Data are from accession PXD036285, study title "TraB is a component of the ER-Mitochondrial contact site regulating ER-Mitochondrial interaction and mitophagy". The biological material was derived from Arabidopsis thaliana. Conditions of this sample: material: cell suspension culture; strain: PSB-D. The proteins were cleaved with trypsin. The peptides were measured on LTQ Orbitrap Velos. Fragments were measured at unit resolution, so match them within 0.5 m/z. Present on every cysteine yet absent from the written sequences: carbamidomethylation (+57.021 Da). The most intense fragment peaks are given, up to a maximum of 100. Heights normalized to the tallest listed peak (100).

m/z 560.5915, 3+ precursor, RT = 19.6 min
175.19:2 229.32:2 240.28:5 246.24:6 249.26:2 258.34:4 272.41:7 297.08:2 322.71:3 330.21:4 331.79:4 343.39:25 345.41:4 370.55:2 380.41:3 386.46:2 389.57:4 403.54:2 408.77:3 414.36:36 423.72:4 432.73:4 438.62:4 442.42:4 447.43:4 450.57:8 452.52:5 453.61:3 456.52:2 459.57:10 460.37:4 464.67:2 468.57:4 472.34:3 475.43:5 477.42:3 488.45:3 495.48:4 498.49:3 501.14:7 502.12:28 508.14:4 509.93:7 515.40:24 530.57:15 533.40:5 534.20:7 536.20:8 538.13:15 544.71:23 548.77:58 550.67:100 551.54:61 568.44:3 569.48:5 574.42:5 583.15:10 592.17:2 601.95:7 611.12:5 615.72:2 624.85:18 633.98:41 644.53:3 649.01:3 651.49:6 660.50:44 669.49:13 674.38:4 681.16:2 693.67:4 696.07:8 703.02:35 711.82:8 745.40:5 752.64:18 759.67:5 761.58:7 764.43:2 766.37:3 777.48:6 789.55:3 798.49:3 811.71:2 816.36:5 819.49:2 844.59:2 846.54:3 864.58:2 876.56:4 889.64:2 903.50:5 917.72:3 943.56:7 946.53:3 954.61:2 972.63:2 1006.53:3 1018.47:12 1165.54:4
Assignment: ASVSDNGNASDFTAAPR
ID confidence: near certain
Modified residues: none; Molecular formula: C68H106N22O28; Calculated mass: 1678.7547 Da; Error: -1.2 ppm; Explained intensity: 40%; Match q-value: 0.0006; Protein match: Vesicle-associated protein 1-2 (PVA12, Q9SHC8); Residues: 146-162; Protein's organism: Arabidopsis thaliana; Observed mass: 1678.753 Da
Ion assignments:
660.50 b14-H2O^2+
633.98 b13^2+
414.36 y4
703.02 y14-H2O^2+
343.39 y3
515.40 y5
544.71 y11-H2O^2+
624.85 b13-H2O^2+
752.64 y15-H2O^2+
669.49 b14^2+
1018.47 b11
459.57 y9-H2O^2+
583.15 b12^2+
696.07 b15-H2O^2+
272.41 y2
761.58 y15^2+
777.48 y7
816.36 b9
745.40 b8
903.50 b10
345.41 b4
1165.54 b12
864.58 y8
175.19 y1